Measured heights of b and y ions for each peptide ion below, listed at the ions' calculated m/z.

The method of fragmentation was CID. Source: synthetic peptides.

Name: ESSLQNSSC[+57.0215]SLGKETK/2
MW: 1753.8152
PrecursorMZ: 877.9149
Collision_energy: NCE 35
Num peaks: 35
248.160 6 y2
304.114 4 b3
377.203 15 y3
417.198 4 b4
505.298 11 y4
545.257 10 b5
548.769 1 y10 2+
562.320 52 y5
605.790 11 y11 2+
659.299 5 b6
669.820 21 y12 2+
675.404 22 y6
689.817 2 b13 2+
726.362 38 y13 2+
746.332 6 b7
754.338 4 b14 2+
762.436 39 y7
769.878 72 y14 2+
804.862 18 b15 2+
813.394 70 y15 2+
833.364 6 b8
922.466 29 y8
993.394 4 b9
1009.498 52 y9
1080.426 4 b10
1096.530 70 y10
1193.510 34 b11
1210.573 100 y11
1250.532 4 b12
1338.632 30 y12
1378.627 9 b13
1451.716 2 y13
1507.669 28 b14
1538.748 1 y14
1608.717 9 b15

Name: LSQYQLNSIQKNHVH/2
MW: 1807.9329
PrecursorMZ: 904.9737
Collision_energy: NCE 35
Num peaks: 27
392.204 1 y3
492.245 2 b4
506.247 3 y4
620.304 5 b5
634.342 6 y5
659.355 1 y11 2+
733.388 6 b6
740.886 3 y12 2+
762.401 8 y6
777.905 26 b13 2+
804.916 7 y13 2+
827.439 100 b14 2+
847.431 3 b7
848.432 4 y14 2+
875.485 6 y7
934.463 1 b8
962.517 9 y8
1047.547 3 b9
1076.560 12 y9
1175.605 3 b10
1189.644 8 y10
1303.700 1 b11
1317.702 3 y11
1417.743 6 b12
1480.766 2 y12
1554.802 6 b13
1653.871 10 b14

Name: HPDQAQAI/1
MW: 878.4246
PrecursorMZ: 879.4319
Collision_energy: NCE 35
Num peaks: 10
331.198 6 y3
350.146 5 b3
402.235 4 y4
478.204 8 b4
530.293 17 y5
549.242 12 b5
645.320 27 y6
677.300 27 b6
742.373 100 y7
748.337 56 b7

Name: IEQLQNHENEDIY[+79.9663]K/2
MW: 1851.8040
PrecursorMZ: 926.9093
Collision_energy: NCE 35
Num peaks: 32
371.193 26 b3
390.142 95 y2
484.277 16 b4
496.743 1 b8 2+
503.227 59 y3
553.765 55 b9 2+
564.224 5 y8 2+
612.335 14 b5
618.253 35 y4
621.245 11 y9 2+
675.800 33 b11 2+
685.275 8 y10 2+
726.378 23 b6
732.342 16 b12 2+
741.817 33 y11 2+
747.296 28 y5
805.846 21 y12 2+
853.857 41 b13 2+
861.339 93 y6
863.437 75 b7
870.367 28 y13 2+
990.382 25 y7
992.480 33 b8
1106.522 27 b9
1127.441 68 y8
1235.565 43 b10
1241.483 71 y9
1350.592 100 b11
1369.542 17 y10
1463.676 79 b12
1482.626 27 y11
1706.706 17 b13

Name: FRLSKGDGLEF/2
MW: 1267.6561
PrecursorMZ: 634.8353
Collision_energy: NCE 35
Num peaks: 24
295.129 9 y2
304.177 20 b2
345.208 2 b6 2+
383.193 2 y7 2+
402.722 17 b7 2+
408.213 5 y3
417.261 11 b3
426.709 4 y8 2+
431.233 3 b8 2+
465.234 7 y4
483.251 2 y9 2+
487.775 33 b9 2+
504.293 26 b4
552.296 100 b10 2+
561.301 64 y10 2+
580.261 4 y5
689.409 11 b6
765.378 8 y7
804.436 62 b7
852.410 4 y8
861.458 12 b8
965.494 12 y9
974.542 54 b9
1103.584 5 b10

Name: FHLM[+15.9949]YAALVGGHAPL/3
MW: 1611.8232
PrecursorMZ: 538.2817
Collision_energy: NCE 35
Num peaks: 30
229.155 10 y2
276.150 2 y6 2+
300.192 4 y3
325.685 29 y7 2+
382.227 9 y8 2+
390.181 4 b6 2+
398.219 2 b3
417.745 3 y9 2+
425.699 13 b7 2+
437.251 4 y4
453.264 2 y10 2+
482.241 71 b8 2+
494.272 36 y5
531.776 2 b9 2+
545.254 2 b4
551.294 100 y6
560.286 37 b10 2+
608.313 1 y12 2+
650.362 32 y7
657.327 16 b12 2+
664.855 2 y13 2+
692.845 92 b13 2+
708.317 4 b5
733.385 2 y14 2+
741.372 15 b14 2+
763.446 4 y8
779.354 3 b6
834.483 4 y9
850.392 15 b7
963.476 28 b8

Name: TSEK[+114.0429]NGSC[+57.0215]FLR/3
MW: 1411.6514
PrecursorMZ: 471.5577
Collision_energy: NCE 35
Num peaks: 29
144.605 1 y2 2+
175.119 5 y1
189.087 20 b2
218.139 2 y3 2+
280.637 1 b4 2+
288.203 8 y2
298.155 17 y4 2+
318.130 3 b3
337.659 5 b5 2+
341.671 10 y5 2+
366.170 5 b6 2+
370.181 13 y6 2+
409.686 14 b7 2+
427.203 16 y7 2+
435.271 39 y3
489.701 5 b8 2+
548.272 19 y8 2+
560.267 7 b4
563.235 3 b9 2+
595.302 79 y4
612.793 100 y9 2+
619.777 3 b10 2+
656.309 13 y10 2+
674.310 6 b5
682.334 10 y5
731.332 3 b6
739.356 8 y6
818.364 3 b7
853.398 1 y7

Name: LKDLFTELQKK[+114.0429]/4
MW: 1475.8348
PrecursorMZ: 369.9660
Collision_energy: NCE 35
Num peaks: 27
130.422 2 y2 3+
242.186 4 b2
259.158 1 y3 2+
261.156 1 y1
287.499 28 y6 3+
309.186 37 b5 2+
315.700 12 y4 2+
336.522 10 y7 3+
357.213 8 b3
359.710 6 b6 2+
374.217 1 y8 3+
380.222 5 y5 2+
389.251 8 y2
406.236 9 b10 3+
412.559 3 y9 3+
424.232 5 b7 2+
430.745 100 y6 2+
455.258 60 y10 3+
470.297 5 b4
480.774 5 b8 2+
504.280 13 y7 2+
517.309 6 y3
544.803 1 b9 2+
608.850 2 b10 2+
617.366 6 b5
618.335 2 y9 2+
630.393 10 y4

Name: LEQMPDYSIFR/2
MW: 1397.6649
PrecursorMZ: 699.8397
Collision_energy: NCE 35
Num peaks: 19
243.134 6 b2
322.187 4 y2
371.193 32 b3
435.271 2 y3
449.227 8 y7 2+
502.233 20 b4
514.747 3 y8 2+
522.303 8 y4
578.776 21 y9 2+
599.286 3 b5
643.298 4 y10 2+
685.367 6 y5
800.394 3 y6
877.376 3 b7
897.446 100 y7
1028.487 18 y8
1077.492 3 b9
1156.546 9 y9
1224.561 2 b10

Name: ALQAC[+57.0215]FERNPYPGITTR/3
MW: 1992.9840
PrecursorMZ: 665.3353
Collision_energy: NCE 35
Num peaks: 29
313.187 2 b3
322.690 15 y6 2+
377.214 2 y3
452.748 10 y8 2+
488.737 4 b8 2+
490.298 2 y4
509.769 3 y9 2+
544.255 3 b5
545.759 15 b9 2+
547.320 6 y5
587.820 3 y10 2+
594.285 18 b10 2+
644.373 100 y6
652.341 4 y11 2+
675.817 36 b11 2+
724.343 1 b12 2+
725.875 3 y12 2+
752.854 3 b13 2+
805.891 8 y13 2+
807.436 3 y7
809.396 2 b14 2+
841.409 11 y14 2+
859.920 3 b15 2+
904.489 6 y8
905.439 11 y15 2+
976.467 2 b8
1018.532 1 y9
1090.510 8 b9
1350.626 4 b11

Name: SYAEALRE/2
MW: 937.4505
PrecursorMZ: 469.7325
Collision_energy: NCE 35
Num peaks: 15
148.060 5 y1
251.103 41 b2
304.162 18 y2
322.140 17 b3
344.685 5 y6 2+
396.206 16 b7 2+
417.246 18 y3
426.217 2 y7 2+
451.182 16 b4
488.283 26 y4
522.219 8 b5
617.325 33 y5
635.304 7 b6
688.362 100 y6
791.405 18 b7

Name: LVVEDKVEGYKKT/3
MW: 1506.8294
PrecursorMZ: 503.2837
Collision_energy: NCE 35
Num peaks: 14
213.160 11 b2
298.674 2 y5 2+
441.271 2 b4
456.755 2 b8 2+
476.777 3 y8 2+
485.266 20 b9 2+
534.290 7 y9 2+
539.319 1 y4
596.340 2 y5
598.812 11 y10 2+
630.845 2 b11 2+
648.346 100 y11 2+
694.893 7 b12 2+
697.880 14 y12 2+

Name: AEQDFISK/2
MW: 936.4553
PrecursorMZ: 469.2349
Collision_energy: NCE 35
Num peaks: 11
201.087 41 b2
234.145 15 y2
329.146 7 b3
347.229 7 y3
369.195 22 y6 2+
433.716 11 y7 2+
444.173 4 b4
494.297 7 y4
609.324 26 y5
704.325 11 b6
737.383 100 y6

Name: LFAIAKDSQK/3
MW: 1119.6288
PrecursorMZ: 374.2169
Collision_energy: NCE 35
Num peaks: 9
261.160 12 b2
332.197 1 b3
338.685 3 y6 2+
362.203 4 y3
395.227 4 y7 2+
430.745 100 y8 2+
477.230 2 y4
504.280 56 y9 2+
676.362 2 y6